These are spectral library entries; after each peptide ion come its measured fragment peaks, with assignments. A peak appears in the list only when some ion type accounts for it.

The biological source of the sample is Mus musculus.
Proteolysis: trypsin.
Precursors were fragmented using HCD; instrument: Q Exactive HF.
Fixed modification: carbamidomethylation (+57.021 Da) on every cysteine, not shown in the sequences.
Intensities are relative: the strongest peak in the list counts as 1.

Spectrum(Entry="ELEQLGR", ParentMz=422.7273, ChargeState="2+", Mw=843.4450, ms2=[(175.1184, 0.33, "y1+"), (215.1379, 0.76, "a2+"), (225.1224, 0.30, "b2-H2O+"), (232.1390, 0.84, "y2+"), (345.2227, 0.62, "y3+"), (473.2816, 0.62, "y4+"), (602.3239, 1.00, "y5+")])
Estimated confidence: confident

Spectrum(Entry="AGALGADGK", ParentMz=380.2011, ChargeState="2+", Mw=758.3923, ms2=[(129.0654, 0.42, "b2+"), (129.1018, 0.45, "y1-H2O+"), (130.0858, 0.26, "y1-NH3+"), (147.1123, 0.33, "y1+"), (200.1015, 0.10, "b3+"), (204.1332, 0.28, "y2+"), (319.1588, 0.12, "y3+"), (371.2010, 0.12, "p-H2O++"), (371.6891, 0.12, "p-NH3++"), (372.1862, 0.22, "y4-H2O+"), (390.1966, 1.00, "y4+"), (560.3077, 0.10, "y6+"), (631.3353, 0.11, "y7+")])
Estimated confidence: confident

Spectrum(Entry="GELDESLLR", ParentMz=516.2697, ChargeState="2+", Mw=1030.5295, ms2=[(159.0758, 0.51, "a2+"), (175.1181, 0.22, "y1+"), (183.1121, 0.03, "internal SL-H2O"), (187.0704, 0.52, "b2+"), (201.1225, 0.15, "internal SL"), (229.1168, 0.12, "internal LD"), (245.0749, 0.04, "internal DE"), (271.1746, 0.05, "y2-NH3+"), (288.2012, 0.20, "y2+"), (300.1539, 0.04, "b3+"), (401.2857, 0.09, "y3+"), (488.3171, 0.31, "y4+"), (599.3488, 0.07, "y5-H2O+"), (617.3593, 0.50, "y5+"), (714.3760, 0.04, "y6-H2O+"), (715.3641, 0.03, "y6-NH3+"), (732.3859, 1.00, "y6+"), (845.4686, 0.55, "y7+")])
Estimated confidence: confident